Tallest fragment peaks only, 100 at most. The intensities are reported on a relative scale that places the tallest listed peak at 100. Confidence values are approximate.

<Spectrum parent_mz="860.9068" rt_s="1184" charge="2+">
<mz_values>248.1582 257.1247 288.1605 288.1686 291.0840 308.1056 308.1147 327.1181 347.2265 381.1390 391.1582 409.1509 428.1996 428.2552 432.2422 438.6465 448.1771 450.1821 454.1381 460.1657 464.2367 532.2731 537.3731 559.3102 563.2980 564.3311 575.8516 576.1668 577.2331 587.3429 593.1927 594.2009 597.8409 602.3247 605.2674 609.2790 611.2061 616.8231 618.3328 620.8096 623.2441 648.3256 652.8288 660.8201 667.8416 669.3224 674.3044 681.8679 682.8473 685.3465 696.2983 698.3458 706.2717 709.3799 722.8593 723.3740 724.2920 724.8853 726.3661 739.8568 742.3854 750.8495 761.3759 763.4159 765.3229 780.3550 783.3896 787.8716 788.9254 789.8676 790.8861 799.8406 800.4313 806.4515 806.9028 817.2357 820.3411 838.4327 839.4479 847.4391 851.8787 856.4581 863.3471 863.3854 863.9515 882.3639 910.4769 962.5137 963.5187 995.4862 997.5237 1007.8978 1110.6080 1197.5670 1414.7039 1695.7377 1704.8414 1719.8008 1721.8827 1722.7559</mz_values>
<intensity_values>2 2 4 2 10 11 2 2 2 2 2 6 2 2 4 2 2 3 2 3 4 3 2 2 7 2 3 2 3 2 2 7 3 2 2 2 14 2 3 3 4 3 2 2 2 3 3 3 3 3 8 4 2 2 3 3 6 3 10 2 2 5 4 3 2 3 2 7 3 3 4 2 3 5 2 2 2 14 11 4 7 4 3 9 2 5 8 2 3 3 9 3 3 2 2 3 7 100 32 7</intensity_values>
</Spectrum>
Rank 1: FC(cam)TSDLSALYVDTTK
Match confidence: 99%
Competing matches: none close
Theoretical neutral mass: 1719.8026 Da
Precursor mass error: -2.0 ppm
Share of listed intensity explained: 22%
Bond coverage: 10 of 14
Protein match: Isoleucine--tRNA ligase (ileS, B2UM84)
Location: 716-730
Taxon: Akkermansia muciniphila
Observed mass: 1719.799 Da
Interpreted peaks: y2+ (248.1582); b2+ (308.1056); b3+ (409.1509); y4+ (464.2367); y5+ (563.2980); b5-H2O+ (593.1927); b5+ (611.2061); y12-NH3++ (648.3256); a6+ (696.2983); y13-H2O++ (698.3458); b6+ (724.2920); y6+ (726.3661); y7+ (839.4479); b8+ (882.3639); y8+ (910.4769); y9+ (997.5237); y10+ (1110.6080)

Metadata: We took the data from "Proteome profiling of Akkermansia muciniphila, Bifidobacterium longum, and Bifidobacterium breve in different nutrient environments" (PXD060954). The sample material stems from Akkermansia muciniphila ATCC BAA-835. Conditions of this sample: strain: ATCC BAA-835; treatment: monoculture; medium: BHI base medium; material: cell pellet; time: 24 h. Digest: trypsin. Note that the instrument was timsTOF Pro.